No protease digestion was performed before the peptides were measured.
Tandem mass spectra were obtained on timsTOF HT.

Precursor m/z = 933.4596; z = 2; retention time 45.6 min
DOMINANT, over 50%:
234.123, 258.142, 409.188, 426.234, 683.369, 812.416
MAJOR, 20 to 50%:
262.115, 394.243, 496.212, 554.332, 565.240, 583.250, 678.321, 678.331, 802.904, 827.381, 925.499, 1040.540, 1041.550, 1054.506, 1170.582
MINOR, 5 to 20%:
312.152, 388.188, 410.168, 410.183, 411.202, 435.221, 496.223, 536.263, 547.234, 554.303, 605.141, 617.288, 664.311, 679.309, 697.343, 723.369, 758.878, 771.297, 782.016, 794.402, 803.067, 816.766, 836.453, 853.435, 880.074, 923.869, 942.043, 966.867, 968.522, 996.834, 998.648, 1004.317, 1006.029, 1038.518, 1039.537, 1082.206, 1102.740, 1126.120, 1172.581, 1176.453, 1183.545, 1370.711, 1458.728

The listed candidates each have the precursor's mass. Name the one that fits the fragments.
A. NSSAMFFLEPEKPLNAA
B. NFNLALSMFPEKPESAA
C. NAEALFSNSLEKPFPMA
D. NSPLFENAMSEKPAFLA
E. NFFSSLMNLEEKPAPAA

The answer is NFFSSLMNLEEKPAPAA, option E. Count the b and y ions that match: 1 for A, 3 for B, 0 for C, 0 for D and 17 for E.

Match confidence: very strong
Peak labels: b3 (409.188); y3 (258.142); y8 (812.416); a2 (234.123); y5 (426.234); y7 (683.369); b5-H2O (565.240); y9 (925.499); y15 2+ (802.904); b2 (262.115); b9 (1054.506); y11 (1170.582); b7 (827.381); b5 (583.250); y10 2nd isotope (1041.550); y6 (554.332); b6-H2O (678.321); y10 isotope (1040.540); KPAP internal (394.243); y10 (1039.537); b4 (496.223); b6-NH3 (679.309); y8-H2O (794.402); FSSL internal (435.221); y13 (1370.711); b10 (1183.545)